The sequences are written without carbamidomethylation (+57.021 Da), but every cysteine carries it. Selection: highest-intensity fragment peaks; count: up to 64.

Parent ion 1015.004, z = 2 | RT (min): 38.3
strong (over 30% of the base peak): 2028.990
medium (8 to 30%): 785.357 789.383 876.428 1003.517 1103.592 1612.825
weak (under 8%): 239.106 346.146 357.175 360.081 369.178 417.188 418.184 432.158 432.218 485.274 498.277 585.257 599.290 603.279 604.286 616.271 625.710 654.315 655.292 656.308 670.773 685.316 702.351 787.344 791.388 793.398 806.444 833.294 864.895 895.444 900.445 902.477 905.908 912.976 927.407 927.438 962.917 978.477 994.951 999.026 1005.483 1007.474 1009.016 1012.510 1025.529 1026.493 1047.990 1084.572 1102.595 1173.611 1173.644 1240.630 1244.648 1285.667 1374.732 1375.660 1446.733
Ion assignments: 2028.990 parent; 1612.825 y16; 1003.517 y9; 789.383 y7; 785.357 b8; 702.351 y6; 346.146 b3; 656.308 b7; 927.438 b10; 369.178 internal PAAE; 1026.493 b11; 417.188 b4; 603.279 y5; 1240.630 b13; 902.477 y8; 1084.572 y10-H2O; 1173.611 y11; 685.316 y6-NH3; 432.218 y3; 1244.648 y12; 1102.595 y10
Candidates, best first:
  VMDAPAAEAAVTLSVNGQER	confident
Molecular formula: C84H141N25O31S
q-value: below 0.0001
From protein: Fumarylpyruvate hydrolase (CCNA_03682, A0A0H3CE09)
Location: 144-163
Species: Caulobacter vibrioides
Neutral mass: 2027.993 Da
Order not fixed by the main ion series: V1-D3, P5-A7, N16-G17, Q18-R20

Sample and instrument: The sample analysed here came from Caulobacter vibrioides NA1000. Recorded for this sample: strain: NA1000; medium: PYE. The sample was digested using trypsin. Run on timsTOF Pro.